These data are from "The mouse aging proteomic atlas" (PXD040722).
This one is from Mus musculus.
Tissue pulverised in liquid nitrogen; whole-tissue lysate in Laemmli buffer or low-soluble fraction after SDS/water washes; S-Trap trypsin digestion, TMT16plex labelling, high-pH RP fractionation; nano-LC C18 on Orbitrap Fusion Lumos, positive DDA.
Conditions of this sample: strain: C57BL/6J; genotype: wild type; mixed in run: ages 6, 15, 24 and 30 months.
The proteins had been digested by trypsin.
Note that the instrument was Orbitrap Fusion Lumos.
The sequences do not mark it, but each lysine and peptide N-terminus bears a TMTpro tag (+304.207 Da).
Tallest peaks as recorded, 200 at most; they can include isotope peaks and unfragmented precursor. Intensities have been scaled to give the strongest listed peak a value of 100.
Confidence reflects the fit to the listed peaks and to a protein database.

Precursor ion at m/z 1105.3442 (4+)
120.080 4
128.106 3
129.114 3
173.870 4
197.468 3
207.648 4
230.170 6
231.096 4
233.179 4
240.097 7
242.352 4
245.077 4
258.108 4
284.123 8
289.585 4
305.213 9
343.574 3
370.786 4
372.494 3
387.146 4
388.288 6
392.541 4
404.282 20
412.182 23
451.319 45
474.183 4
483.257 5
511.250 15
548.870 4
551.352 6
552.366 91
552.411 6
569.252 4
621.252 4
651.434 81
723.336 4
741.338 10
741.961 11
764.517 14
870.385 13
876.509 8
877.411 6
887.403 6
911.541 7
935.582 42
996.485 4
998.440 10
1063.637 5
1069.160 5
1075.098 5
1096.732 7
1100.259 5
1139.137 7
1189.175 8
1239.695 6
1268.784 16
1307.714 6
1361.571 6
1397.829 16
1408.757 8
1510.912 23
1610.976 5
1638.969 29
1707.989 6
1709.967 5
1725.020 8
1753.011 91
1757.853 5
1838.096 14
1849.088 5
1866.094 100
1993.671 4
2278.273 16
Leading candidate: VFLKGDELQNIPGEQVTEEQFTDEQGNIVTK
Probability: 99%
Lower-ranked matches: nothing close
Elemental formula: C177[13C]21H316N42[15N]6O64; Calculated monoisotopic mass: 4417.3475 Da; Precursor mass error: +0.1 ppm; Backbone bonds with an ion: 18 of 30; From protein: Isoform Mu7 of Ankyrin-1 (Ank1, Q02357-7); Protein positions: 70-100; Neutral mass: 4417.348 Da; Order not fixed by the main ion series: L3-K4, G5-D6, P12-Q15, V16-F21, D23-E24, G26-N27
Annotated peaks: {"451.319": "y1", "552.366": "y2", "651.434": "y3", "764.517": "y4", "935.582": "y6", "1063.637": "y7", "1307.714": "y9", "1408.757": "y10", "404.282": "b1", "551.352": "b2", "1096.732": "b4", "548.870": "b4++", "1268.784": "b6", "1397.829": "b7", "1510.912": "b8", "1638.969": "b9", "1753.011": "b10", "1866.094": "b11", "1139.137": "b15++", "1610.976": "a9", "1725.020": "a10", "1838.096": "a11", "231.096": "internal TE", "240.097": "internal EQ-H2O", "245.077": "internal DE", "258.108": "internal EQ", "284.123": "internal PGE", "412.182": "internal PGEQ", "474.183": "internal TDEQ", "511.250": "internal PGEQV", "120.080": "imm. F", "305.213": "tag ion"}